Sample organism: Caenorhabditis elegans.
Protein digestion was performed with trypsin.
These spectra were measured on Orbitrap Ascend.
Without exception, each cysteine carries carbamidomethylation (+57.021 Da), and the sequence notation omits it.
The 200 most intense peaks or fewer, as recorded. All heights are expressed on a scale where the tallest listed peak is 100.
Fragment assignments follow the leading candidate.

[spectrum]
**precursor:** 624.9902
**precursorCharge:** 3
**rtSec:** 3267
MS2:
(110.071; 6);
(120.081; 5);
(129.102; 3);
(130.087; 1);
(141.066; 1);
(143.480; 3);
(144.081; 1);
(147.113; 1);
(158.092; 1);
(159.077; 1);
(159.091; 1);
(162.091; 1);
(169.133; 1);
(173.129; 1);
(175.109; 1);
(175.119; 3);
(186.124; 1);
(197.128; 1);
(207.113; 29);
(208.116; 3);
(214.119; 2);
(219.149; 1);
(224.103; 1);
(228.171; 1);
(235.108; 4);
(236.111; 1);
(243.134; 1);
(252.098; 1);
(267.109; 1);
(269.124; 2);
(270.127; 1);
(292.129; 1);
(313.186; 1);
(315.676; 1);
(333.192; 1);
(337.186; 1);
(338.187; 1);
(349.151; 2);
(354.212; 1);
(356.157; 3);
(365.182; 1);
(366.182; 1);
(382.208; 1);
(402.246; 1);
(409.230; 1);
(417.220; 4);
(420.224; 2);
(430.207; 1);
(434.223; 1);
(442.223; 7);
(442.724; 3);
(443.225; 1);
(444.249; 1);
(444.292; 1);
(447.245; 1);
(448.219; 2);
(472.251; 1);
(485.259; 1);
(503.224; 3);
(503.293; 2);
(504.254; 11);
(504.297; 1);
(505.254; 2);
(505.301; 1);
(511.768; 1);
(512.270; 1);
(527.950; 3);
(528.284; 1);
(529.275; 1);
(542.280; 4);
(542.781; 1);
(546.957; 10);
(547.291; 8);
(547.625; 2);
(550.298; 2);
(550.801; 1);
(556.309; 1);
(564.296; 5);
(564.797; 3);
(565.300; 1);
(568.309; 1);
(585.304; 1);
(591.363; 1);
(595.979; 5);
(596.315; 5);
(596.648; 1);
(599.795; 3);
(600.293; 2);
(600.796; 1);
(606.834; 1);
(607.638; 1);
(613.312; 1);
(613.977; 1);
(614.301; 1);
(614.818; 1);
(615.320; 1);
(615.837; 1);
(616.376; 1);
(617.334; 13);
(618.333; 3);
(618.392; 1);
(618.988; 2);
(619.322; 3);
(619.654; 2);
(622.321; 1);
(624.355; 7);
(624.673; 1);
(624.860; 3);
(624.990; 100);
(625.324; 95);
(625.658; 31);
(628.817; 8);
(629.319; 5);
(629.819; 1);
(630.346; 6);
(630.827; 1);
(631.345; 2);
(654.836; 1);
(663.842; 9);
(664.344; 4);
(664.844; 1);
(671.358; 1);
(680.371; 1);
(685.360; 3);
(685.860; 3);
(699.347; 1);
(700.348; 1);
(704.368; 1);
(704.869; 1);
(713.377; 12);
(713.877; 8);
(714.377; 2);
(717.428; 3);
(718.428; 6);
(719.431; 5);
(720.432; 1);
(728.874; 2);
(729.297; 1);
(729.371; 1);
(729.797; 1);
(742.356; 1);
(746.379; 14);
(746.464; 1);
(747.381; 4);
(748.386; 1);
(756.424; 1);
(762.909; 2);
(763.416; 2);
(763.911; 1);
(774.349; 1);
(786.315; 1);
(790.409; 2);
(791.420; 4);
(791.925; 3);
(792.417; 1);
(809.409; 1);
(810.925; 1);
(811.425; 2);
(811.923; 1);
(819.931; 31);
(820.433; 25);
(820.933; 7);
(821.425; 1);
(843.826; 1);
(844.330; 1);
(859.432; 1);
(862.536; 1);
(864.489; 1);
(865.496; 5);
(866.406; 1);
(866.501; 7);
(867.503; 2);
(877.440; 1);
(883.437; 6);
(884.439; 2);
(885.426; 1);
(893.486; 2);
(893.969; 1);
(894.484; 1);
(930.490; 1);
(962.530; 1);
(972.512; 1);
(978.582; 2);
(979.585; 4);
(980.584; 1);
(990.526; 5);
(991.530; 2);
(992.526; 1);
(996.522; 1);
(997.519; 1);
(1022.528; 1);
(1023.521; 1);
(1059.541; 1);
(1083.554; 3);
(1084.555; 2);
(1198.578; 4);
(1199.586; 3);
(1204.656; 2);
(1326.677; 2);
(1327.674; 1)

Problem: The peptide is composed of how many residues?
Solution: Residues: 18.

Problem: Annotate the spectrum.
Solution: y1 (175.119); y4 (417.220); y5 (504.254); y6 (617.334); y7 (746.379); y8 (883.437); y8++ (442.223); y9 (996.522); y10 (1083.554); y10++ (542.280); y11 (1198.578); y11++ (599.795); y12 (1326.677); y12++ (663.842); y13++ (713.377); y14++ (762.909); y15++ (791.420); y15+++ (527.950); y16++ (819.931); y16+++ (546.957); y17+++ (595.979); b2 (235.108); b3 (292.129); b4 (349.151); b5 (448.219); b8 (790.409); b9 (877.440); b10 (990.526); b11++ (564.296); b12++ (628.817); b13++ (685.360); b14++ (728.874); y1-NH3 (158.092); y7-NH3++ (365.182); y8-NH3 (866.406); y12-H2O++ (654.836); y13-H2O++ (704.368); y16-H2O++ (810.925); y16-NH3++ (811.425); b5-H2O (430.207); b6-H2O (529.275); b9-H2O (859.432); b10-H2O (972.512); a2 (207.113); a5 (420.224); a10 (962.530); precursor-H2O+++ (618.988); precursor+++ (624.990); internal GGV (214.119); internal VK (228.171); internal EL (243.134); internal HE (267.109); internal GGVV (313.186); internal KDSL (444.249); imm H (110.071); imm F (120.081); a2 isotope (208.116); b2 isotope (236.111); y8++ isotope (442.724); y8++ 2nd isotope (443.225); y5 isotope (505.254); y15+++ isotope (528.284); y10++ isotope (542.781); y16+++ isotope (547.291); y16+++ 2nd isotope (547.625); b11++ isotope (564.797); b11++ 2nd isotope (565.300); y17+++ isotope (596.315); y17+++ 2nd isotope (596.648); y11++ isotope (600.293); y11++ 2nd isotope (600.796); y6 isotope (618.333); precursor-H2O+++ isotope (619.322); precursor-H2O+++ 2nd isotope (619.654); precursor+++ isotope (625.324); precursor+++ 2nd isotope (625.658); b12++ isotope (629.319); b12++ 2nd isotope (629.819); y12++ isotope (664.344); y12++ 2nd isotope (664.844); b13++ isotope (685.860); y13-H2O++ isotope (704.869); y13++ isotope (713.877); y13++ 2nd isotope (714.377); b14++ isotope (729.371); y7 isotope (747.381); y7 2nd isotope (748.386); y14++ isotope (763.416); y14++ 2nd isotope (763.911); y15++ isotope (791.925); y16-NH3++ isotope (811.923); y16++ isotope (820.433); y16++ 2nd isotope (820.933); y8 isotope (884.439); b10 isotope (991.530); b10 2nd isotope (992.526); y9 isotope (997.519); y10 isotope (1084.555); y11 isotope (1199.586); y12 isotope (1327.674)

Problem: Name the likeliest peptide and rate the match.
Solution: SFGGVVKDSLHELSGGQR
Est. probability: 99%